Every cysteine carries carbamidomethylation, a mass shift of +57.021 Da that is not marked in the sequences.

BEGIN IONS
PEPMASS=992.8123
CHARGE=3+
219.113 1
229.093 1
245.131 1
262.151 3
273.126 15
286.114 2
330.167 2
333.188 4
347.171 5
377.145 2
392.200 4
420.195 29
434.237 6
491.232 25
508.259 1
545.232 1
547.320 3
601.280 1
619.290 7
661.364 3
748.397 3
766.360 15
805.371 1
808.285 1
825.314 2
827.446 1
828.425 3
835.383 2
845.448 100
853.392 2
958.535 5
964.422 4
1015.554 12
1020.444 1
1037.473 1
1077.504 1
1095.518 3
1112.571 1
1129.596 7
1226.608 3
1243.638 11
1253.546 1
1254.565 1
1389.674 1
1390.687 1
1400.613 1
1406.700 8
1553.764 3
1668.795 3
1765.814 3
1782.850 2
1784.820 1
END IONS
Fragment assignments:
| m/z | ion |
|---|---|
| 262.151 | y2+ +SR |
| 333.188 | y3+ +A |
| 434.237 | y4+ +T |
| 547.320 | y5+ +L |
| 661.364 | y6+ +N |
| 748.397 | y7+ +S |
| 845.448 | y8+ +P |
| 958.535 | y9+ +L |
| 1015.554 | y10+ +G |
| 1129.596 | y11+ +N |
| 1243.638 | y12+ +N |
| 1406.700 | y13+ +Y |
| 1553.764 | y14+ +F |
| 1668.795 | y15+ +D |
| 1782.850 | y16+ +N |
| 273.126 | b2+ +[Formyl]-LM |
| 420.195 | b3+ +F |
| 491.232 | b4+ +A |
| 619.290 | b5+ +Q |
| 766.360 | b6+ +F |
| 853.392 | b7+ +S |
| 1095.518 | b9+ +EL |
| 828.425 | y8-NH3+ |
| 1112.571 | y11-NH3+ |
| 1226.608 | y12-NH3+ |
| 1389.674 | y13-NH3+ |
| 1765.814 | y16-NH3+ |
| 601.280 | b5-H2O+ |
| 835.383 | b7-H2O+ |
| 964.422 | b8-H2O+ |
| 1077.504 | b9-H2O+ |
| 245.131 | a2+ |
| 392.200 | a3+ |
| 219.113 | internal FA |
| 229.093 | internal NN |
| 286.114 | internal NNG |
| 330.167 | internal SEL |
| 347.171 | internal FAQ |
| 377.145 | internal NDF |
| 1390.687 | y13-NH3+ 13C |
Candidate: [Formyl]-LMFAQFSELVNDFYNNGLPSNLTASR
Match confidence: 0.90
Mods: formylation on the N-terminus | Molecular formula: C133H198N34O42S | Calculated mass: 2975.4124 Da | Matched intensity: 95% | Bond coverage: 22 of 25 | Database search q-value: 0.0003 | Neutral mass: 2975.415 Da

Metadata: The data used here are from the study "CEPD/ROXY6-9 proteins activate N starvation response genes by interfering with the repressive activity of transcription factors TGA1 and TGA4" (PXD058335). Organism: Arabidopsis thaliana. Experimental condition: strain: Col-0; material: root; treatment: biotin 150 µM, 1 h; extract: streptavidin pull-down of biotinylated proteins. Digestion: trypsin. Acquisition instrument: Q Exactive HF. Multiply charged fragments may be listed at their singly charged m/z, since the data were charge-deconvoluted.